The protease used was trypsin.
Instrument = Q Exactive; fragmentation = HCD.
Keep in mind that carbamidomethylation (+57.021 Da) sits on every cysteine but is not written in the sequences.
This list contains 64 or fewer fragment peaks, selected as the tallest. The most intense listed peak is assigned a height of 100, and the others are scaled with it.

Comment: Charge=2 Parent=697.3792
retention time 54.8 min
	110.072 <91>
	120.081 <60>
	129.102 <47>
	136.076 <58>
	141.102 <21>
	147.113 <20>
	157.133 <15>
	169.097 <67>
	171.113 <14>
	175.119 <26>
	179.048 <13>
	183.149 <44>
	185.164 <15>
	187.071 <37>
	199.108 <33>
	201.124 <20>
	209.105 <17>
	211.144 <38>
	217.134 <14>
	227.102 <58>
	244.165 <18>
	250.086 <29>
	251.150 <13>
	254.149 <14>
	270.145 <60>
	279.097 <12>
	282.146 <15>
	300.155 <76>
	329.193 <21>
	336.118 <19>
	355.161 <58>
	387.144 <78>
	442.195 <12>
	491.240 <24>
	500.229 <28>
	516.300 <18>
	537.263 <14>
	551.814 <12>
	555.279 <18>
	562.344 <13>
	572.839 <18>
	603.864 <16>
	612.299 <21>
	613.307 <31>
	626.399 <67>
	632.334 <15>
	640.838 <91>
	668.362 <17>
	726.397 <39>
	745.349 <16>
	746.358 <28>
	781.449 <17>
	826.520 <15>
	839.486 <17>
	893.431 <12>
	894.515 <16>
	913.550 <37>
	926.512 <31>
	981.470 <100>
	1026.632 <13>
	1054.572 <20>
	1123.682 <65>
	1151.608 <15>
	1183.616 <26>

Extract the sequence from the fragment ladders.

The precursor has m/z 697.3792 and charge 2+, which gives a neutral mass of 1392.744 Da.

y ladder as read from the C-terminus, with water plus a proton (19.018) as the base:
y1 179.048: +160.030 = C(+57.02)
y2 250.086: +71.038 = A
y3 387.144: +137.058 = H
y4 500.229: +113.085 = L/I
y5 613.307: +113.078 = L/I
y6 726.397: +113.090 = L/I
y7 839.486: +113.089 = L/I
y8 926.512: +87.026 = S
y9 1054.572: +128.060 = Q
y10 1183.616: +129.044 = E
Difference between MH+ and the last y ion: 210.14 = tentatively L/I + P, order unknown

b ions read from the N-terminal end; the starting point is a proton (1.007):
b2 211.144: +210.137 = tentatively L/I + P, order unknown
b? 555.279: +344.135 = a gap, left open
b? 668.362: +113.083 = L/I
b? 781.449: +113.087 = L/I

That gives <gap 210.137>EQSLLLLHAC; these steps do not settle the rest. Any L could be I.

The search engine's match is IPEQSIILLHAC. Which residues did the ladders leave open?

IP weighs 210.137, for the gap of 210.137.
Calculated mass 1392.744 Da; observed 1392.744 Da.

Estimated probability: 99%
Fragment ions:
110.072: imm(H)
179.048: y1
183.149: a2
211.144: b2
250.086: y2
355.161: int. PEQ
387.144: y3
442.195: int. PEQS
500.229: y4
537.263: b5-H2O
555.279: b5
572.839: b10(2+)
613.307: y5
640.838: y11(2+)
668.362: b6
726.397: y6
781.449: b7
839.486: y7
926.512: y8
1054.572: y9
1183.616: y10